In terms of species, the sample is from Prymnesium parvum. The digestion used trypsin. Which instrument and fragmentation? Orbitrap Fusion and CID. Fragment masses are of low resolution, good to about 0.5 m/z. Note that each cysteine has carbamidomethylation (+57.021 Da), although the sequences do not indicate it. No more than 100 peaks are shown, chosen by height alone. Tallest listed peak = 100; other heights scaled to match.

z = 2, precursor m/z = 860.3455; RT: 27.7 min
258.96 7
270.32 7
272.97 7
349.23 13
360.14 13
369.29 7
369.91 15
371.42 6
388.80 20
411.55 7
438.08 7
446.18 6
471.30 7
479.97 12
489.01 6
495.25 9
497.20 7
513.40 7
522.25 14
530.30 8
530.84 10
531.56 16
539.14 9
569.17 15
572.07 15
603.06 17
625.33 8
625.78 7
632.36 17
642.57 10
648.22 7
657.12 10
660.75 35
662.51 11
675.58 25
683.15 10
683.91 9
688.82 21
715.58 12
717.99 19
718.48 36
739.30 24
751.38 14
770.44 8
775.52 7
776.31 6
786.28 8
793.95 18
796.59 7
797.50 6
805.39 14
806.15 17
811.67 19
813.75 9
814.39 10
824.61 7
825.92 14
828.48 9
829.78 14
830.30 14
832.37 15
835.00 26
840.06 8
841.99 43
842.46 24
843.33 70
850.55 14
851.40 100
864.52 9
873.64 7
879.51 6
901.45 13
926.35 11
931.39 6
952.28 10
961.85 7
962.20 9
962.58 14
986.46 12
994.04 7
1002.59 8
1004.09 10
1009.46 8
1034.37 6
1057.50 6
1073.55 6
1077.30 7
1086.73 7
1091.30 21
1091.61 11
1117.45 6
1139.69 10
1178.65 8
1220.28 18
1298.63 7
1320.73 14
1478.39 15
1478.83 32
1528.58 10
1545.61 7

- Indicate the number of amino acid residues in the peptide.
  14 amino acid residues.

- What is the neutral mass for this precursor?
  Mass (neutral) 1718.676 Da, computed as (m/z − 1.00728) × 2.

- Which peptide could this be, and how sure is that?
    QIEEEEDEDNENAR: very strong, 99%

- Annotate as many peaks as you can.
  360.14 [y3], 489.01 [y4], 603.06 [y5], 718.48 [y6], 851.40 [precursor-H2O++], 962.20 [y8], 1091.30 [y9], 1117.45 [b9], 1220.28 [y10], 1478.83 [y12], 1545.61 [b13]

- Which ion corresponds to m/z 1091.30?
  The peak at m/z 1091.30 is assigned to y9, which represents the last 9 residues (EDEDNENAR), charge 1+.

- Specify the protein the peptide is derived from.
  TAP42-like protein (AB1Y20_001255, A0AB34K7T7), residues 317 to 330.

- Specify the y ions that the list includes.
  y3, y4, y5, y6, y8, y9, y10 and y12.